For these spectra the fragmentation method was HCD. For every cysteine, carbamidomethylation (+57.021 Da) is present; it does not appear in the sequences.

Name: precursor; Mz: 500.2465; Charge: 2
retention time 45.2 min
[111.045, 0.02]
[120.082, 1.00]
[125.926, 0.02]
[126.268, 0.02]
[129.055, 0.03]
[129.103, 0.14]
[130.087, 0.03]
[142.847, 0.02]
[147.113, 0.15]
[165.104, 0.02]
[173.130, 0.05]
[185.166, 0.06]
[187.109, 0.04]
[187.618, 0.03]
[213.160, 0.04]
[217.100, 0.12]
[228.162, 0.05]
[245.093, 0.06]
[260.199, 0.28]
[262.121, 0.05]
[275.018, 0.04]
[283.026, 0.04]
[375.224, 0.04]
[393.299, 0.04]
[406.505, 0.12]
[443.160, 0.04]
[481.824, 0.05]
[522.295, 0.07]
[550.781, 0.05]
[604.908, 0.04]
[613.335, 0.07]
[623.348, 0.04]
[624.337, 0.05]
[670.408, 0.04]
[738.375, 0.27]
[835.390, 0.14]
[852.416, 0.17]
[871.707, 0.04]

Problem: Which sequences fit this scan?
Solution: FNDTFDLK
Probability: 99%

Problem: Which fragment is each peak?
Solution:
  147.113 y1
  260.199 y2
  375.224 y3
  522.295 y4
  623.348 y5
  738.375 y6
  852.416 y7
  262.121 b2
  129.103 y1-H2O
  130.087 y1-NH3
  835.390 y7-NH3
  245.093 b2-NH3
  120.082 imm(F)

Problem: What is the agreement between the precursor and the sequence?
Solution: The error is +7.5 ppm, given a calculated m/z of 500.2427.